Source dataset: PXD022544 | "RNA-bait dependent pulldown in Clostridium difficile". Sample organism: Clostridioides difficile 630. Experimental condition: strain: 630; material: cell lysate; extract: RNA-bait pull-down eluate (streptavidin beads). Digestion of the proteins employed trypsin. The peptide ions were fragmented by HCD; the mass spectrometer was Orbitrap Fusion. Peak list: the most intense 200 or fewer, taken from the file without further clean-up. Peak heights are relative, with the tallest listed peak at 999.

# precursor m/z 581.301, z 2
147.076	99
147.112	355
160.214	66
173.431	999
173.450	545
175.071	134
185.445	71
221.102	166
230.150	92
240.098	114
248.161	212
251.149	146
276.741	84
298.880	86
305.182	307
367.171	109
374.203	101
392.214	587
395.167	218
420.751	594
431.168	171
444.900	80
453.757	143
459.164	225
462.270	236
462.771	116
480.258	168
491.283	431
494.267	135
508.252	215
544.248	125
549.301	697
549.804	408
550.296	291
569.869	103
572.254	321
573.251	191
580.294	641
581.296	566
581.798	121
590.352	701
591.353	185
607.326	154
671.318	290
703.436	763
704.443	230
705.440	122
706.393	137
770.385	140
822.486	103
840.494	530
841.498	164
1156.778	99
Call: SSM(ox)HLVVSGTK
Probability: 99%
Modifications: oxidation on M3; Elemental formula: C48H84N14O17S; Matched intensity: 70%; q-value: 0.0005; Source protein: Polyribonucleotide nucleotidyltransferase (pnp, Q18BI4); Taxon: Clostridioides difficile; Neutral mass: 1160.587 Da; Stretches of unproven order: none
Peak annotations:
- 147.076: a2
- 147.112: y1
- 175.071: b2
- 230.150: y2-H2O
- 248.161: y2
- 251.149: int. HL
- 305.182: y3
- 374.203: y4-H2O
- 392.214: y4
- 395.167: b4-CH4SO
- 420.751: y8++
- 431.168: a4
- 459.164: b4
- 462.270: y9-CH4SO++
- 462.771: y9-CH4SO++ isotope
- 491.283: y5
- 494.267: y9++
- 508.252: b10++
- 549.301: precursor-CH4SO++
- 549.804: precursor-CH4SO++ isotope
- 572.254: b5
- 581.296: precursor++
- 581.798: precursor++ isotope
- 590.352: y6
- 591.353: y6 isotope
- 671.318: b6
- 703.436: y7
- 704.443: y7 isotope
- 705.440: y7 2nd isotope
- 706.393: b7-CH4SO
- 770.385: b7
- 822.486: y8-H2O
- 840.494: y8
- 841.498: y8 isotope